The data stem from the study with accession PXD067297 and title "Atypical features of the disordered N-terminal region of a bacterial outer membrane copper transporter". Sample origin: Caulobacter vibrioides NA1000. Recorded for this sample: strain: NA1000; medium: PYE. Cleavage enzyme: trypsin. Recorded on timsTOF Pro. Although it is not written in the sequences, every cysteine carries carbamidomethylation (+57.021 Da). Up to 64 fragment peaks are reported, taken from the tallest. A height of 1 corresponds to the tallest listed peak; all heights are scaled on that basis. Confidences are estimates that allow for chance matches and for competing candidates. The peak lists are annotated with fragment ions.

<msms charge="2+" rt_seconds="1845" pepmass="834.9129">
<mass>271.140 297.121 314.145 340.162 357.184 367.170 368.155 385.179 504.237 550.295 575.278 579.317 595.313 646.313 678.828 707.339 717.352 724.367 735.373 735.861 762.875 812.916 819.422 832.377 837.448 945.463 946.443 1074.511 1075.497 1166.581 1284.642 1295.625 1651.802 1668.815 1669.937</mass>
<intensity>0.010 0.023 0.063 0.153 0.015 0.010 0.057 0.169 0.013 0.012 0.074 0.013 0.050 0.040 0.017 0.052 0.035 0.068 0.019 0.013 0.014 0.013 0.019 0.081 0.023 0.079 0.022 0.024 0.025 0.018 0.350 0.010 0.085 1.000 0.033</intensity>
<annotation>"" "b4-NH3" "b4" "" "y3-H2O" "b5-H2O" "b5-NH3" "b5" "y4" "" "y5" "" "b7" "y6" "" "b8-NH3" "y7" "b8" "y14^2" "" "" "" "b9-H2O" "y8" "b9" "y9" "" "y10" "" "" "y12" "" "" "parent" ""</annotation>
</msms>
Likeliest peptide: AGANAPLEIDAAAEEAR
Posterior probability: 0.99
Other candidates: none
Modified residues: none; Molecular formula: C69H113N21O27; Calculated mass: 1667.8115 Da; Intensity explained: 84%; Protein match: Beta-barrel assembly machine (BAM) protein BamF (bamF, A0A0H3C6G4); Protein's organism: Caulobacter vibrioides; Neutral mass: 1667.811 Da; Termini: one end was not made by the enzyme